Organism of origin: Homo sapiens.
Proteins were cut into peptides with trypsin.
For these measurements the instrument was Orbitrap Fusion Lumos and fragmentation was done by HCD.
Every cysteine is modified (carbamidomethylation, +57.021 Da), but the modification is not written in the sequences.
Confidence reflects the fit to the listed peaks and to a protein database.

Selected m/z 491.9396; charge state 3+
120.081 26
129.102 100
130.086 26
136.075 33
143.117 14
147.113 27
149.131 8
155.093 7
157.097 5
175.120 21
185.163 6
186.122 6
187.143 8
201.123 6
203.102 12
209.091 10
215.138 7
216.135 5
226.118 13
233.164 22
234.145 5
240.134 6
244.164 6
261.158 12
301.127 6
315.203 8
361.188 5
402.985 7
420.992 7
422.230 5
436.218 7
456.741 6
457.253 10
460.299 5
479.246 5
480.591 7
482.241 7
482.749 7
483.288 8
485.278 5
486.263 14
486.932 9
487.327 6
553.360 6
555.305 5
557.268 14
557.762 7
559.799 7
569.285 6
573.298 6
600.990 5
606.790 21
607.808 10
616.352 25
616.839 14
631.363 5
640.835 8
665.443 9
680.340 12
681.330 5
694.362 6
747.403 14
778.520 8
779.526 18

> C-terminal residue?
The residue is lysine (K).

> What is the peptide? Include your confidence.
{"NKLENKMEGIGLK": 0.99}

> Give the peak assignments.
147.113: y_1 | 487.327: y_5 | 244.164: y_5^2 | 747.403: y_7 | 559.799: y_10^2 | 616.352: y_11^2 | 485.278: b_4 | 607.808: b_11^2 | 129.102: y_1-H2O | 130.086: y_1-NH3 | 226.118: b_2-NH3 | 486.263: parent-NH3^3

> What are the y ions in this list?
y1, y5, y7, y10 and y11.

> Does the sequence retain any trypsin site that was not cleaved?
Yes; the enzyme missed 2, after K2 and K6.

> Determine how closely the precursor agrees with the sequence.
Referenced to the computed m/z of 491.9413, the error is -3.5 ppm.

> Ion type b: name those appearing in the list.
b4 and b11.